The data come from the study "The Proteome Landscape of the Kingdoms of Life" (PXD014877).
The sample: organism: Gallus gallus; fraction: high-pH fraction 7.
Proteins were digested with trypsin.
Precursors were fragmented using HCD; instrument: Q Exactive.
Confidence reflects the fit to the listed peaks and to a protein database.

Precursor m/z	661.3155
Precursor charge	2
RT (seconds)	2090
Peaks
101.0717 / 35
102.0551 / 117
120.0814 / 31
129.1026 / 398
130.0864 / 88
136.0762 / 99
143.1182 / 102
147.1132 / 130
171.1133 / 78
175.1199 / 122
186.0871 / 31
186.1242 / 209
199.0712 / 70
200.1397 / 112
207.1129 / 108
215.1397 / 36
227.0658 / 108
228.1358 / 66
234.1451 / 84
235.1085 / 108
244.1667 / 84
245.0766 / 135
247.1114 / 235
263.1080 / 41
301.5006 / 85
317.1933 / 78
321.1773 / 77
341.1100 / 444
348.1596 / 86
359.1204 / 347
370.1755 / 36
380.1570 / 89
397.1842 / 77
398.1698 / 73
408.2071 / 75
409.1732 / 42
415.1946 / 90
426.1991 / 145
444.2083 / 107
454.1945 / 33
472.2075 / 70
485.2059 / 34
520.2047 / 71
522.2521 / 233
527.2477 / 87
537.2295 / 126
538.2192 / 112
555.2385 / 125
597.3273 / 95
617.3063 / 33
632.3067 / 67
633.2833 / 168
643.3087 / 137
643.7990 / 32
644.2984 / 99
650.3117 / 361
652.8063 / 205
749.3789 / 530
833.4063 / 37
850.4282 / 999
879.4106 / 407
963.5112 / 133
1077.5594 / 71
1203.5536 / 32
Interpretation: EDNLTVQNSSSK (0.99)
Modifications: none
Molecular formula: C52H88N16O24
Theoretical neutral mass: 1320.6157 Da
Bond coverage: 10 of 11
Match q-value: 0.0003
Precursor neutral mass: 1320.616 Da
Fragment ions: 101.0717 = immonium Q, 102.0551 = a1, 129.1026 = y1-H2O, 130.0864 = y1-NH3, 147.1132 = y1, 200.1397 = int NL-CO, 215.1397 = int LT, 227.0658 = b2-H2O, 228.1358 = int NL, 234.1451 = y2, 245.0766 = b2, 321.1773 = y3, 341.1100 = b3-H2O, 359.1204 = b3, 408.2071 = y4, 444.2083 = a4, 454.1945 = b4-H2O, 472.2075 = b4, 522.2521 = y5, 555.2385 = b5-H2O, 632.3067 = y6-H2O, 633.2833 = y6-NH3, 650.3117 = y6, 652.8063 = prec-NH3^2, 749.3789 = y7, 833.4063 = y8-NH3, 850.4282 = y8, 963.5112 = y9, 1077.5594 = y10